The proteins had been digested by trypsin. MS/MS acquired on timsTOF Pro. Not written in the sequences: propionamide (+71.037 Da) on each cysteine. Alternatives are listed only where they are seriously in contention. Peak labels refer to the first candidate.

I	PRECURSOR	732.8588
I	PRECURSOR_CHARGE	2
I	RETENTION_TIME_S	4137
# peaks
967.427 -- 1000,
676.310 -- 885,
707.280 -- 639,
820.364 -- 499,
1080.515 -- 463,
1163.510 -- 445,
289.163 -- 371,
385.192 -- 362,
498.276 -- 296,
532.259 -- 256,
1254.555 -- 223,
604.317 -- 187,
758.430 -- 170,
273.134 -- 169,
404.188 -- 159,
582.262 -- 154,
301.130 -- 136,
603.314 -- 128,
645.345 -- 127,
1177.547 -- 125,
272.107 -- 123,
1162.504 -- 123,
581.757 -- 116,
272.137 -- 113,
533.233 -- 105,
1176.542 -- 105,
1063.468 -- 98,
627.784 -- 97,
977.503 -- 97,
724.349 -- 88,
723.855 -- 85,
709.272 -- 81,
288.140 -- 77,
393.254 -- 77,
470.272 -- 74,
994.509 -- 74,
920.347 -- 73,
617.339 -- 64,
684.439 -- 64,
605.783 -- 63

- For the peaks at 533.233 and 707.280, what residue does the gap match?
  Here the gap is 174.047, a match for cysteine (C) with propionamide with its residue mass of 174.046.

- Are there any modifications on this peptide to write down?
  Yes. Reportable: deamidation on N9.

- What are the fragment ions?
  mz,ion
272.107,internal PC
272.137,y(2)-NH3
288.140,internal CI
289.163,y(2)
385.192,b(3)
404.188,y(3)
498.276,b(4)
532.259,internal PCIF
533.233,y(4)
627.784,y(9)++
645.345,b(5)
676.310,y(10)++
707.280,y(5)
723.855,prec-H2O++
724.349,prec-NH3++
758.430,b(6)
820.364,y(6)
967.427,y(7)
1080.515,y(8)
1176.542,b(9)
1177.547,b(9) isotope
1254.555,y(9)

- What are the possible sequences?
    LPCIFICEN[+0.9840]NR [very strong, 99%]

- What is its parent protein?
  Pyruvate dehydrogenase E1 component subunit alpha, somatic form, mitochondrial (PDHA1, P08559), residues 216 to 226.

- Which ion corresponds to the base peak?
  The annotation at m/z 967.427 is y(7), which stands for the last 7 residues (FICENNR), charge 1+.